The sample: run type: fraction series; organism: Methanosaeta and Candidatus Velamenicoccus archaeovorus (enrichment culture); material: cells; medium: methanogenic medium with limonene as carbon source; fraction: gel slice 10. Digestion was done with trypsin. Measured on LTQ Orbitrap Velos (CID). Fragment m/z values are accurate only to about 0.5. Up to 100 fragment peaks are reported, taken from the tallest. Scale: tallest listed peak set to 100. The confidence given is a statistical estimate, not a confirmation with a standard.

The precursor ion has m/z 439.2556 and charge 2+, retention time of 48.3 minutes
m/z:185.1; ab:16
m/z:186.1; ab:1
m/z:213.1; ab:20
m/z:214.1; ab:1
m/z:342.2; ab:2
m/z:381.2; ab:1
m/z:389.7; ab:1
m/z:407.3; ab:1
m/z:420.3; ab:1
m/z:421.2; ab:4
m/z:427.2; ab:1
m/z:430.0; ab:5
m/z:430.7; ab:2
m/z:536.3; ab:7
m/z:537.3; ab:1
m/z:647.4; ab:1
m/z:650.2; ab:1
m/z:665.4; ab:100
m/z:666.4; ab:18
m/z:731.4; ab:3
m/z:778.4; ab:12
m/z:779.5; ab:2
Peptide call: VLEEFLK - firm
Formula: C42H68N8O12 | Calculated monoisotopic mass: 876.4957 Da | Error: +1.1 ppm | Explained intensity: 91% | Backbone bonds with an ion: 5 of 6 | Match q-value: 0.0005 | Measured neutral mass: 876.497 Da | Order not fixed by the main ion series: F5-L6
Peaks accounted for: 665.4 is y5 | 213.1 is b2 | 666.4 is y5 iso1 | 185.1 is a2 | 778.4 is y6 | 536.3 is y4 | 731.4 is b6 | 779.5 is y6 iso1 | 342.2 is b3 | 407.3 is y3 | 647.4 is y5-H2O | 537.3 is y4 iso1